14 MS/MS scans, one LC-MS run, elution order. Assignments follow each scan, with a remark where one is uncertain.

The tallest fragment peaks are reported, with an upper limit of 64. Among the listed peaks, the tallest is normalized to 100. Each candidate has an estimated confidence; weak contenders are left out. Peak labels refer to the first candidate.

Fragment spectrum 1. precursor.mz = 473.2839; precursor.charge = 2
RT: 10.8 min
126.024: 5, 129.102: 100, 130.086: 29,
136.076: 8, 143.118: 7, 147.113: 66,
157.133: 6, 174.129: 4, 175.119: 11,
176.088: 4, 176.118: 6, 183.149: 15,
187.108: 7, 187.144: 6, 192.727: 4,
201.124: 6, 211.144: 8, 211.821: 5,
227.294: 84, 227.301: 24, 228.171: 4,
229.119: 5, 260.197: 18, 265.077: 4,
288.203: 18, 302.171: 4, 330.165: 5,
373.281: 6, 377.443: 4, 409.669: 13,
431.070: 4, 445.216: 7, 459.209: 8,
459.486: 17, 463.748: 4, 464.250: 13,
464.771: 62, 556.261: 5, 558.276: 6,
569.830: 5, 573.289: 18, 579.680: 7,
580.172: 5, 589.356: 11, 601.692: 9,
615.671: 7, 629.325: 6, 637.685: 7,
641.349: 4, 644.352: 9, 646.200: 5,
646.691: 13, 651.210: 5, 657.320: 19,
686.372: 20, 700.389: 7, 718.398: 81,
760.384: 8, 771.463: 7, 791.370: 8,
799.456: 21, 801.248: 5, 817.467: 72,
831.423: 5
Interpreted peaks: {"147.113": "y1", "260.197": "y2", "373.281": "y3", "589.356": "y5", "718.398": "y6", "817.467": "y7", "228.171": "b2", "573.289": "b5", "686.372": "b6", "799.456": "b7", "129.102": "y1-H2O", "130.086": "y1-NH3", "700.389": "y6-H2O", "211.144": "b2-NH3", "556.261": "b5-NH3", "771.463": "a7", "464.771": "precursor-NH3++", "201.124": "internal VE-CO", "229.119": "internal VE", "330.165": "internal SEL", "459.209": "internal ESEL"}
Putative peptide: KVESELIK
P(correct): 98%
Theoretical neutral mass: 944.5542 Da

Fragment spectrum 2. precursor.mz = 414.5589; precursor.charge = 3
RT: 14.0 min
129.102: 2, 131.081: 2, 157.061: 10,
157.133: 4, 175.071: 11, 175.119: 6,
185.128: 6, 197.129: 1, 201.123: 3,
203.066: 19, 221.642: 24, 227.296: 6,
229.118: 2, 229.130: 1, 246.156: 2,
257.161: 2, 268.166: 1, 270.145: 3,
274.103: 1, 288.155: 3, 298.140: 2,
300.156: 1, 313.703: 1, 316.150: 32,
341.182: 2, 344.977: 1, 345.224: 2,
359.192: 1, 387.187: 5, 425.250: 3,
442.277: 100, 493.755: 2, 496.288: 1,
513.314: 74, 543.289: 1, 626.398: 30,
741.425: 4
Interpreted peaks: no assignments
Putative peptide: no peptide assigned

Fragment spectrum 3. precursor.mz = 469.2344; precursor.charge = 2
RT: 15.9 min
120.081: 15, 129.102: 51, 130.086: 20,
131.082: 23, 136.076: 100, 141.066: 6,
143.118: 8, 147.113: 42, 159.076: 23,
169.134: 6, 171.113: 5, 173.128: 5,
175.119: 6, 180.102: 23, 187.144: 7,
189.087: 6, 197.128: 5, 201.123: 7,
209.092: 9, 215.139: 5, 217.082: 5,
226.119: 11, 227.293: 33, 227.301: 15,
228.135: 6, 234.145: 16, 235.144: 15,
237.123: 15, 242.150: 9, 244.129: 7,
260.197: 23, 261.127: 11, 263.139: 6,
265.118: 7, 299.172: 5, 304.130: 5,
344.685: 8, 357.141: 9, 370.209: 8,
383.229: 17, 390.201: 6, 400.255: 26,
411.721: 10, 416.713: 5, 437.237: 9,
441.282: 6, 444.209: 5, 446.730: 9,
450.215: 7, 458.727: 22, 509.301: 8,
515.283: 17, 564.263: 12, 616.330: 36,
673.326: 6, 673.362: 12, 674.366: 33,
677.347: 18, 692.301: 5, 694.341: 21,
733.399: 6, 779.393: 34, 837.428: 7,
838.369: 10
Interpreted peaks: {"147.113": "y1", "260.197": "y2", "694.341": "y5", "411.721": "y6++", "244.129": "b2", "129.102": "y1-H2O", "130.086": "y1-NH3", "226.119": "b2-H2O"}
Putative peptide: DKW[+3.9949]DELK
P(correct): 40%

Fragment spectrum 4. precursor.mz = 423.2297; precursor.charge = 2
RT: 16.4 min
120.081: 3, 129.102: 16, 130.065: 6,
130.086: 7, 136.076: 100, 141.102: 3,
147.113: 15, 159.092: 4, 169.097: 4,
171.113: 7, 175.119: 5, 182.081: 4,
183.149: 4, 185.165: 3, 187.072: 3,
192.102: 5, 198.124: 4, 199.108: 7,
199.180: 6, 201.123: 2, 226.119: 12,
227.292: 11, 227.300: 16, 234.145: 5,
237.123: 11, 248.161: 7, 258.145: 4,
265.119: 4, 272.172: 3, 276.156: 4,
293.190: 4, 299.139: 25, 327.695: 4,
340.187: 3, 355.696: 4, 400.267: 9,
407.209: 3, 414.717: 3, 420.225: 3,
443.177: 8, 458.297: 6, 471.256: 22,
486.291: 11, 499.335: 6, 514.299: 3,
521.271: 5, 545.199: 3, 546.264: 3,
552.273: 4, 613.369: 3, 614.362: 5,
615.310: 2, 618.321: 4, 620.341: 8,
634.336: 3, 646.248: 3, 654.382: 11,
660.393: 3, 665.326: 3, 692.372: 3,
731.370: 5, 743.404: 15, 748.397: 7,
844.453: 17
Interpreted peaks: {"147.113": "y1", "234.145": "y2", "420.225": "y3", "521.271": "y4", "620.341": "y5", "748.397": "y6", "226.119": "b2", "129.102": "y1-H2O", "130.086": "y1-NH3", "731.370": "y6-NH3", "198.124": "a2", "414.717": "precursor-NH3++", "159.092": "imm. W"}
Putative peptide: PQVTWSK
P(correct): 99%
Theoretical neutral mass: 844.4443 Da

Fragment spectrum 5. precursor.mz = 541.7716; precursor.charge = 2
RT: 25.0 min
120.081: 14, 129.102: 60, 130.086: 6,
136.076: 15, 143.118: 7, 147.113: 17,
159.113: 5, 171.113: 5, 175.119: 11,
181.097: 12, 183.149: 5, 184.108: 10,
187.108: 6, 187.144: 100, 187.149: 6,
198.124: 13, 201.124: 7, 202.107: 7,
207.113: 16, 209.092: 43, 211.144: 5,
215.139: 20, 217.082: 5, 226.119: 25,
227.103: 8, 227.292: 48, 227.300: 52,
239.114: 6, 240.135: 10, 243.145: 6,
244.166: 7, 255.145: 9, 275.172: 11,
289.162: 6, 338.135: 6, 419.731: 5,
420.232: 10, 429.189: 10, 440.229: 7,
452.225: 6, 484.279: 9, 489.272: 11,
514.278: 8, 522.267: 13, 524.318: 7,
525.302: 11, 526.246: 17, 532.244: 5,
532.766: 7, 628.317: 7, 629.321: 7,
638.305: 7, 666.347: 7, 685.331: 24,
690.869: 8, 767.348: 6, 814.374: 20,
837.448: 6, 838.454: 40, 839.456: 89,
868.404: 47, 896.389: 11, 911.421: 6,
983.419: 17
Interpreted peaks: {"147.113": "y1", "275.172": "y2", "868.404": "y7", "215.139": "b2", "129.102": "y1-H2O", "130.086": "y1-NH3", "187.144": "a2", "532.766": "precursor-H2O++", "136.076": "imm. Y"}
Putative peptide: TITEEAYQK
P(correct): 85%
Theoretical neutral mass: 1081.5292 Da

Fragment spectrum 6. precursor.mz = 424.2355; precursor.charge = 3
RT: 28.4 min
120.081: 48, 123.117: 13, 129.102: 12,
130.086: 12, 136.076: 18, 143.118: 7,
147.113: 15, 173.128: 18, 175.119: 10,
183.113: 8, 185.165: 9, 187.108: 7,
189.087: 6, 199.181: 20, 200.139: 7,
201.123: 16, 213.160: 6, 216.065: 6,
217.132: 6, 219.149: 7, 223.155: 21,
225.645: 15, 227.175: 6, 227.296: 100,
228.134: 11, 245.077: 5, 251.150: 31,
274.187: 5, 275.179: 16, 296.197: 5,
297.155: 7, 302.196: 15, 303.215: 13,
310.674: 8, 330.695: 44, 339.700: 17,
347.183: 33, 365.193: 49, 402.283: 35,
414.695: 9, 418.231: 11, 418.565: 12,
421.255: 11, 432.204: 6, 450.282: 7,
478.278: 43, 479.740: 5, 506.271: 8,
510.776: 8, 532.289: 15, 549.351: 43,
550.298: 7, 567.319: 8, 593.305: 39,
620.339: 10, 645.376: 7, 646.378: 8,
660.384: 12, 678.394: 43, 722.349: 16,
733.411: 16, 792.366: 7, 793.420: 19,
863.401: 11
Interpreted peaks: {"147.113": "y1", "303.215": "y2", "402.283": "y3", "549.351": "y4", "275.179": "y4++", "678.394": "y5", "339.700": "y5++", "793.420": "y6", "510.776": "y8++", "567.319": "y9++", "251.150": "b2", "365.193": "b3", "478.278": "b4", "593.305": "b5", "297.155": "b5++", "722.349": "b6", "129.102": "y1-H2O", "130.086": "y1-NH3", "347.183": "b3-H2O", "223.155": "a2", "450.282": "a4", "418.231": "precursor-H2O+++", "200.139": "internal IN-CO", "228.134": "internal IN", "245.077": "internal DQ[+0.9840]", "532.289": "internal Q[+0.9840]FVR", "120.081": "imm. F", "418.565": "precursor-H2O+++ isotope"}
Putative peptide: HINIDQ[+0.9840]FVRK
P(correct): 99%
Theoretical neutral mass: 1269.6830 Da

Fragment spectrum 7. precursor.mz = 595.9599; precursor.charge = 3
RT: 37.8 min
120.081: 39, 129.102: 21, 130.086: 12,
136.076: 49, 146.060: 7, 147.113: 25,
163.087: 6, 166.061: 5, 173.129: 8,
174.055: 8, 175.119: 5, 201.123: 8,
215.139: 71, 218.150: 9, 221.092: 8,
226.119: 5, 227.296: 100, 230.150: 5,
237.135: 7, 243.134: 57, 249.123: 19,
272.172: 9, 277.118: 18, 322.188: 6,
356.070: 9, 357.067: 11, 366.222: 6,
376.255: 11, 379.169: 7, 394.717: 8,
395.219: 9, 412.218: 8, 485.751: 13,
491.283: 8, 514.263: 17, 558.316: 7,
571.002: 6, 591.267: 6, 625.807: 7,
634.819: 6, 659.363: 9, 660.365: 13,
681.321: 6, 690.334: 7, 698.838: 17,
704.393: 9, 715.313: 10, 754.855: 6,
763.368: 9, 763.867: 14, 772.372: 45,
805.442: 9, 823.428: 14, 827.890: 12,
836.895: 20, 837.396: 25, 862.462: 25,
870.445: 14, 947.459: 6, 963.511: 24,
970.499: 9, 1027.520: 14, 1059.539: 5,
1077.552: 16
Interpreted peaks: {"147.113": "y1", "376.255": "y3", "491.283": "y4", "704.393": "y6", "805.442": "y7", "862.462": "y8", "963.511": "y9", "1077.552": "y10", "698.838": "y12++", "772.372": "y13++", "836.895": "y14++", "243.134": "b2", "129.102": "y1-H2O", "130.086": "y1-NH3", "1059.539": "y10-H2O", "625.807": "y11-NH3++", "763.368": "y13-H2O++", "763.867": "y13-NH3++", "827.890": "y14-H2O++", "215.139": "a2", "230.150": "internal TK", "249.123": "internal EF-CO", "277.118": "internal EF", "120.081": "imm. F", "837.396": "y14++ isotope"}
Putative peptide: IEFEW[+3.9949]NTGTNVDTKK
P(correct): 90%
Theoretical neutral mass: 1784.8581 Da

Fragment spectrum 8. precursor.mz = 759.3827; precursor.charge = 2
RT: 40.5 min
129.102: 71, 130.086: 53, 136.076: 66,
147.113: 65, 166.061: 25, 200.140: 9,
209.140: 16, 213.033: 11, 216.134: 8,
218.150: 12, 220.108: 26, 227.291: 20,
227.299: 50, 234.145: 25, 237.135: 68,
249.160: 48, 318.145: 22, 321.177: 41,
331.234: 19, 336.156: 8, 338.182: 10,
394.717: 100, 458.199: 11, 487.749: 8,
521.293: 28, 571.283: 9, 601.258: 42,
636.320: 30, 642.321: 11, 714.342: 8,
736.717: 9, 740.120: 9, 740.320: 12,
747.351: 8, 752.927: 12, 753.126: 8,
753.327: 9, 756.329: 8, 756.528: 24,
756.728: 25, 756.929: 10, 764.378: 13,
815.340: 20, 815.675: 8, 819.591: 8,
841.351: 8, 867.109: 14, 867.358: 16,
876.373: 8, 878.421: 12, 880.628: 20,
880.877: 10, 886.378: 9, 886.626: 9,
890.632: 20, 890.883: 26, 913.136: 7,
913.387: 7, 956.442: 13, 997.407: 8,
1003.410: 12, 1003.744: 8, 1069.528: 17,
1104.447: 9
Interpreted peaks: {"601.258": "y6", "714.342": "y7", "956.442": "y9", "1069.528": "y10", "336.156": "b3", "318.145": "b3-H2O", "136.076": "imm. Y"}
Putative peptide: YTAILNQIPSHSSS
P(correct): 80%

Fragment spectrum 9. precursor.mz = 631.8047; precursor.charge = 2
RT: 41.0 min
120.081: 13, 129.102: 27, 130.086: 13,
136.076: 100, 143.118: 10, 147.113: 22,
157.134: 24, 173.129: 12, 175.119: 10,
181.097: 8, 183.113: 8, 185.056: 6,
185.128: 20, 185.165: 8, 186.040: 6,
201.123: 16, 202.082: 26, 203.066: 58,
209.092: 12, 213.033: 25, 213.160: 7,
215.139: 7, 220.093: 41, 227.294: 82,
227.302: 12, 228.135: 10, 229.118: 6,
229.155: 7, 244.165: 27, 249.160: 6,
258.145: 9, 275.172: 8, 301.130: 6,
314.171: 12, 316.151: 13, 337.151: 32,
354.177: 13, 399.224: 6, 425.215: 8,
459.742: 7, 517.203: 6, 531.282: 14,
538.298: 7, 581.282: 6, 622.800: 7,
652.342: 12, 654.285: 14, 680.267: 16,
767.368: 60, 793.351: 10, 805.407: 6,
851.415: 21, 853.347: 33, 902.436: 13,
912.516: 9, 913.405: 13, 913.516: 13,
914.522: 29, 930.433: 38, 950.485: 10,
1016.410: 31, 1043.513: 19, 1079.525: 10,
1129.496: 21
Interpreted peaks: {"220.093": "y2", "538.298": "b5", "652.342": "b6", "767.368": "b7", "930.433": "b8", "1043.513": "b9", "202.082": "y2-H2O", "203.066": "y2-NH3", "316.151": "y3-NH3", "913.405": "b8-NH3", "902.436": "a8", "622.800": "precursor-H2O++", "354.177": "internal PQQ", "425.215": "internal PQQA", "654.285": "internal PQQAND", "136.076": "imm. Y"}
Putative peptide: LPQQANDYLNS
P(correct): 99%
Theoretical neutral mass: 1261.5939 Da

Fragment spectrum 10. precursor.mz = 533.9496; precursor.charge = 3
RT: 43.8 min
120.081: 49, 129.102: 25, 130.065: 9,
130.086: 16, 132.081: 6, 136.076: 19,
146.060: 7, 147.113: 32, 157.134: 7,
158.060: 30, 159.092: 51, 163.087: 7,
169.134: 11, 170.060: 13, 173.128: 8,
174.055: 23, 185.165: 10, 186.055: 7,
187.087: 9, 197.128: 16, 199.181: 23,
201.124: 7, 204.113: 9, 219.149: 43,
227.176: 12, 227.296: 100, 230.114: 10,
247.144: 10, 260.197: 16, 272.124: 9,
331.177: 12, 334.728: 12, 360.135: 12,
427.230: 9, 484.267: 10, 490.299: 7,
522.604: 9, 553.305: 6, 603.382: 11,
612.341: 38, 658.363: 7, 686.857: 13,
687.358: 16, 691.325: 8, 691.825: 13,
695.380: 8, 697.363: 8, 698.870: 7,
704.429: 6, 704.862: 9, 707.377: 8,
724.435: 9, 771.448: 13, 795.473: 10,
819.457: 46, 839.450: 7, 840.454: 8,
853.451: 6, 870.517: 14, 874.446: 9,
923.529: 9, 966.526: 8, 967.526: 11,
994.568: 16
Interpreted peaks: {"147.113": "y1", "260.197": "y2", "724.435": "y6", "795.473": "y7", "923.529": "y8", "994.568": "y9", "612.341": "y11++", "707.377": "y12++", "129.102": "y1-H2O", "130.086": "y1-NH3", "553.305": "y10-NH3++", "698.870": "y12-NH3++", "159.092": "imm. W"}
Putative peptide: WW[+3.9949]TQAQAHDLVIK
P(correct): 85%
Theoretical neutral mass: 1598.8205 Da

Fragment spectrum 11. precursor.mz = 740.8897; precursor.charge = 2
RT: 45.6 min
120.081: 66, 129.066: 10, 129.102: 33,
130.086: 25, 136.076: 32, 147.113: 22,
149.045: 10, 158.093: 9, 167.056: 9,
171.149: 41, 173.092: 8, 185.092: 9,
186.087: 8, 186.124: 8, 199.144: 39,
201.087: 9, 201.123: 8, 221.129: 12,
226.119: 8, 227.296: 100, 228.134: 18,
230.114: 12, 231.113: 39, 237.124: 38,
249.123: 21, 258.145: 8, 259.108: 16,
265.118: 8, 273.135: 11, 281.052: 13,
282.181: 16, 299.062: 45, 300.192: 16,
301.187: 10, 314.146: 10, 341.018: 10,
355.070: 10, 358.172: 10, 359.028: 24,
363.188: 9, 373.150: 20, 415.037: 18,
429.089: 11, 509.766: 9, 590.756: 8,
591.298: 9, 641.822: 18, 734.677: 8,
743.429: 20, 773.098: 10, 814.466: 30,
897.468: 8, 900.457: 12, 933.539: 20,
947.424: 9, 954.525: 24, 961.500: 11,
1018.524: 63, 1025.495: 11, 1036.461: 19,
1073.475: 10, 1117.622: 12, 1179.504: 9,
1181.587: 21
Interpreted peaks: {"147.113": "y1", "301.187": "y3", "743.429": "y7", "814.466": "y8", "961.500": "y9", "1018.524": "y10", "509.766": "y10++", "1181.587": "y11", "591.298": "y11++", "641.822": "y12++", "199.144": "b2", "300.192": "b3", "129.102": "y1-H2O", "130.086": "y1-NH3", "954.525": "y10-CH4SO", "282.181": "b3-H2O", "171.149": "a2", "136.076": "imm. Y"}
Putative peptide: VVTYGM[+15.9949]AN[+0.9840]LLTGPK
P(correct): 95%
Theoretical neutral mass: 1479.7643 Da

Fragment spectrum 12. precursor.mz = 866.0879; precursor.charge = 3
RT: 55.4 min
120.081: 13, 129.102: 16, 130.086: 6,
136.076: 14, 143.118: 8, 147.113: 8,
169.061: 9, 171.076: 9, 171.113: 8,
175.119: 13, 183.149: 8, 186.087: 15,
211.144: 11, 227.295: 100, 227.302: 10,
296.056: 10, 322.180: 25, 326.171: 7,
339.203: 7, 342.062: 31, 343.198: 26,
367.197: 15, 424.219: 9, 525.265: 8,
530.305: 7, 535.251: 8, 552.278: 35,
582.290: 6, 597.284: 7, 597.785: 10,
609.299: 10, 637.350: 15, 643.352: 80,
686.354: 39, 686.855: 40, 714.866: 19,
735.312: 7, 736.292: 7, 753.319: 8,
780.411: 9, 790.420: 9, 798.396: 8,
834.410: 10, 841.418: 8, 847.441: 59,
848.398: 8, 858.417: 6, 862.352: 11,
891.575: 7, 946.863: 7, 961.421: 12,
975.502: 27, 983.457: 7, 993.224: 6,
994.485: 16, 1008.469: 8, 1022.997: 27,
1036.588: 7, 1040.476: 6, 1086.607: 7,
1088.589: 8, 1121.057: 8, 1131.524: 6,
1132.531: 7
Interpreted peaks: {"175.119": "y1", "530.305": "y5", "643.352": "y6", "322.180": "y6++", "790.420": "y7", "847.441": "y8", "975.502": "y9", "1088.589": "y10", "686.354": "y13++", "714.866": "y14++", "994.485": "y19++", "1022.997": "y20++", "1121.057": "y22++", "186.087": "b2", "552.278": "b6", "609.299": "b7", "834.410": "b9", "169.061": "b2-NH3", "535.251": "b6-NH3", "143.118": "internal GL-CO", "171.076": "internal P[+15.9949]G", "171.113": "internal GL", "367.197": "internal P[+15.9949]GPV", "424.219": "internal P[+15.9949]GPVG", "525.265": "internal P[+15.9949]P[+15.9949]GLQ", "582.290": "internal P[+15.9949]P[+15.9949]GLQG", "120.081": "imm. F", "136.076": "imm. Y", "686.855": "y13++ isotope"}
Putative peptide: GQP[+15.9949]GPVGPQGYNGP[+15.9949]P[+15.9949]GLQGFP[+15.9949]GLQGR
P(correct): 70%

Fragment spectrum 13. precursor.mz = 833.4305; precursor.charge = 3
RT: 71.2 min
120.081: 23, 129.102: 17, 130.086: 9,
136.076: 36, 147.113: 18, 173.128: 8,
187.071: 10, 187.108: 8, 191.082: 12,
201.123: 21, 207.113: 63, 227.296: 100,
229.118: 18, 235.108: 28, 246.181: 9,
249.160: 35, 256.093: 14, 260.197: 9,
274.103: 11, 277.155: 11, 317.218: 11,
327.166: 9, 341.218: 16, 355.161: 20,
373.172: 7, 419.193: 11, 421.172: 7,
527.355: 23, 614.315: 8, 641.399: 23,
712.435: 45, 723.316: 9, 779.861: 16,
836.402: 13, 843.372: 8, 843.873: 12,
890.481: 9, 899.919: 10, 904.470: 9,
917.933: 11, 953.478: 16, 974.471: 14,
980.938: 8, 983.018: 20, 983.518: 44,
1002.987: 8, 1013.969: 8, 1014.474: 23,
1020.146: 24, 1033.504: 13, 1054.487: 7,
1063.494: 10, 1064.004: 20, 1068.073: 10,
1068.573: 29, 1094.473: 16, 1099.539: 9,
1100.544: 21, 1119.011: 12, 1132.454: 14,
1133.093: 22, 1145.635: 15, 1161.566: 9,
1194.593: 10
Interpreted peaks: {"147.113": "y1", "246.181": "y2", "890.481": "y15++", "983.018": "y17++", "1068.073": "y19++", "235.108": "b2", "421.172": "b4", "129.102": "y1-H2O", "130.086": "y1-NH3", "207.113": "a2", "120.081": "imm. F", "983.518": "y17++ isotope"}
Putative peptide: SFEGLGQLEVLTLDHN[+0.9840]QLQEVK
P(correct): 35%
Alternatives: SFEGLGQLEVLTLDHNQ[+0.9840]LQEVK (25%); SFEGLGQLEVLTLDHNQLQ[+0.9840]EVK (20%)
Too few site-determining ions to place the modification firmly.

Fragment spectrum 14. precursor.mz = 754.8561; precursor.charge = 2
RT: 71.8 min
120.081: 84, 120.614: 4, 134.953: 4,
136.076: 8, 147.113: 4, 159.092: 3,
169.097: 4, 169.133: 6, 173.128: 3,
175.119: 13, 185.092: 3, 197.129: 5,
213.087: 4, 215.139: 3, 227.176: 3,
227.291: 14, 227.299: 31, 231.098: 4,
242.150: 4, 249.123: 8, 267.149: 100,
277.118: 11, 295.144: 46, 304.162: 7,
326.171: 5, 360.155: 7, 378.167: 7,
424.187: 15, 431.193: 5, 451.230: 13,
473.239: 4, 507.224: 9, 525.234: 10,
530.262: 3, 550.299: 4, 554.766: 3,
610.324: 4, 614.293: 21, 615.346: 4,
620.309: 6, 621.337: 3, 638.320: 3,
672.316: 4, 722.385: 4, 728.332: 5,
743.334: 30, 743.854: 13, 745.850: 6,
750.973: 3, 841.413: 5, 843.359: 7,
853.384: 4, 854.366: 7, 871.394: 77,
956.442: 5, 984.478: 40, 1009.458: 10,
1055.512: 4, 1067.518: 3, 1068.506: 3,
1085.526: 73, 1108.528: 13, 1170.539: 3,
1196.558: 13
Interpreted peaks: {"175.119": "y1", "304.162": "y2", "451.230": "y3", "614.293": "y4", "743.334": "y5", "871.394": "y6", "984.478": "y7", "1085.526": "y8", "295.144": "b2", "424.187": "b3", "525.234": "b4", "638.320": "b5", "853.384": "y6-H2O", "854.366": "y6-NH3", "1067.518": "y8-H2O", "1068.506": "y8-NH3", "1196.558": "y9-H2O", "672.316": "y10-H2O++", "507.224": "b4-H2O", "620.309": "b5-H2O", "267.149": "a2", "610.324": "a5", "745.850": "precursor-H2O++", "197.129": "internal TL-H2O", "213.087": "internal ET-H2O", "215.139": "internal TL", "231.098": "internal ET", "242.150": "internal LQ", "249.123": "internal FE-CO", "277.118": "internal FE", "360.155": "internal FET-H2O", "378.167": "internal FET", "120.081": "imm. F", "136.076": "imm. Y"}
Putative peptide: FFETLQEYFER
P(correct): 99%
Theoretical neutral mass: 1507.6983 Da

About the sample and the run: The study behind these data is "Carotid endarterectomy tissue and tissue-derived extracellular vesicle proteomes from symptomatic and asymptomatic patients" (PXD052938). Sampled organism(s): Homo sapiens. Digestion of the proteins employed trypsin. Spectra from Orbitrap Exploris 480, fragmentation method HCD.